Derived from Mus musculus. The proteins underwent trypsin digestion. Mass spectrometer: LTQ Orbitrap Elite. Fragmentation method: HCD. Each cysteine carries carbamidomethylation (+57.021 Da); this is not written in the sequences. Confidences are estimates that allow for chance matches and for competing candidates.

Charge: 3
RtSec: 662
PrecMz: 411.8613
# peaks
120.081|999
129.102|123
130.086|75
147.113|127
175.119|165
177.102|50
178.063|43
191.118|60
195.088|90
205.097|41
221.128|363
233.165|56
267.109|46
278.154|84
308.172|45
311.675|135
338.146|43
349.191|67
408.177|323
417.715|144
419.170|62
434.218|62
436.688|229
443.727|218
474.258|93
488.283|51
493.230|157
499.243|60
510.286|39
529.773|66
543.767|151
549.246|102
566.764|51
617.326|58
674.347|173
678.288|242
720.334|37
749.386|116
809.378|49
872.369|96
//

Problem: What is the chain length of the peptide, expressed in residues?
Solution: The peptide has 10 residues.

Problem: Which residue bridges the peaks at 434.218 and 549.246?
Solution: Observed difference: 115.028. Matching residue: aspartate (D). Residue mass: 115.027.

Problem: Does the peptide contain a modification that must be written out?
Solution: No modification to report.

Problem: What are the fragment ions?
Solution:
  120.081 immonium F
  175.119 y1
  195.088 internal-GH
  221.128 a2
  267.109 internal-HE
  308.172 internal-LGH
  408.177 y6++
  434.218 y3
  436.688 y7++
  493.230 y8++
  549.246 y4
  566.764 y9++
  678.288 y5
  872.369 y7

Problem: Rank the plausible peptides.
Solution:
#1 TFLGHEDCVR, probability 99%

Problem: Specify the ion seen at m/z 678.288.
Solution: At m/z 678.288: y5, corresponding to the last 5 residues (EDCVR), charge 1+.

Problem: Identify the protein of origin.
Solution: Phospholipase A-2-activating protein (Plaa, P27612), residues 186 to 195.

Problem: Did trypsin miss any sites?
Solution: No.

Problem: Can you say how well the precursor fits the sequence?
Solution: Referenced to the computed m/z of 411.8609, the error is +1.0 ppm.